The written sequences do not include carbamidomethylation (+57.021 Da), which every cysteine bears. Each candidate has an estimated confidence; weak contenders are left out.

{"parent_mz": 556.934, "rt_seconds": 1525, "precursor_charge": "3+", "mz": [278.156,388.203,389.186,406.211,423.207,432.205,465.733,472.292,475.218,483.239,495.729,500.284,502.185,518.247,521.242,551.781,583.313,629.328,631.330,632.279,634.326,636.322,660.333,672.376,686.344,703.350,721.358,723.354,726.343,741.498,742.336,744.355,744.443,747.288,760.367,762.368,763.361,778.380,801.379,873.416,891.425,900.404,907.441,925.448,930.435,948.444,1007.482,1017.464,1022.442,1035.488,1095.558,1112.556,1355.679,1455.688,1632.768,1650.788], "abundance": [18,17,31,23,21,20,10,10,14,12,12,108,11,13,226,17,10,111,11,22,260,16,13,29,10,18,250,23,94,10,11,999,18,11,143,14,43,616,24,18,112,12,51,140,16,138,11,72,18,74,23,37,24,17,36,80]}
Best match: TRIEEDFGSLDQMK (0.99)
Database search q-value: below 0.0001
Precursor neutral mass: 1667.780 Da
Ions assigned: {"y2": 278.156, "y3-H2O": 388.203, "y3-NH3": 389.186, "y3": 406.211, "a4": 472.292, "b4": 500.284, "b9²⁺": 518.247, "y4": 521.242, "b5": 629.328, "y5": 634.326, "y6-H2O": 703.350, "y6": 721.358, "b6-H2O": 726.343, "b6": 744.355, "y7-H2O": 760.367, "y7": 778.380, "b7-H2O": 873.416, "b7": 891.425, "y8-H2O": 907.441, "y8": 925.448, "b8-H2O": 930.435, "b8": 948.444, "a9": 1007.482, "b9-H2O": 1017.464, "b9": 1035.488}

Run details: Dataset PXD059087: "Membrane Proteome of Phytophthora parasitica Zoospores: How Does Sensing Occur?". Source organism: Phytophthora nicotianae. The sample: material: zoospore flagella membrane fraction; time: zoospore stage; medium: V8 liquid medium, then 2% water agar for 7 days, zoospores released in water; extract: membrane-enriched (Mem-PER), SDS-PAGE gel band in-gel tryptic digest. The sample was digested using trypsin. Spectra from timsTOF Pro.